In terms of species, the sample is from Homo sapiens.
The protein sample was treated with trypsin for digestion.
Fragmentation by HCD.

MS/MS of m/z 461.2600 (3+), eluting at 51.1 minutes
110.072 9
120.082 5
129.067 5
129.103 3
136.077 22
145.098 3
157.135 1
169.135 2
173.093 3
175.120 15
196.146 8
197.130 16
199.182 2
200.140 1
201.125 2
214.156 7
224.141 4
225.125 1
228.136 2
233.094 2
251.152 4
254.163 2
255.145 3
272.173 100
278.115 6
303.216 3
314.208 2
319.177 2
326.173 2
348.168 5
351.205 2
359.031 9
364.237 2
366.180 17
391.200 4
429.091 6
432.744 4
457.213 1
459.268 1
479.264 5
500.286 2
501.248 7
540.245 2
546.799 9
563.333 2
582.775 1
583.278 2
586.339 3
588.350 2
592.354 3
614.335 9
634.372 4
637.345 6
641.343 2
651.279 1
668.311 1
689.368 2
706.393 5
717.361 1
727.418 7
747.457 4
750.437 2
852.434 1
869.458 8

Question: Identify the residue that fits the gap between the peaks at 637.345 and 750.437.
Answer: The gap equals 113.092 and corresponds to leucine or isoleucine (L/I), which has a residue mass of 113.084.

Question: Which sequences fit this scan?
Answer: QIYNLIHLDPR (prob. 0.99)

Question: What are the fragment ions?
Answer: 110.072 imm(H) | 136.077 imm(Y) | 175.120 y1 | 200.140 internal-NL-CO | 214.156 a2 | 224.141 b2-H2O | 225.125 b2-NH3 | 228.136 internal-NL | 251.152 internal-IH | 254.163 y2-H2O | 255.145 y2-NH3 | 272.173 y2 | 278.115 internal-YN | 319.177 y5(2+) | 326.173 internal-LDP | 364.237 internal-LIH | 366.180 internal-HLD | 391.200 internal-IYN | 432.744 b7-H2O(2+) | 479.264 internal-IHLD | 500.286 y4 | 501.248 b4-H2O | 546.799 b9-H2O(2+) | 614.335 b5-H2O | 637.345 y5 | 727.418 b6-H2O | 750.437 y6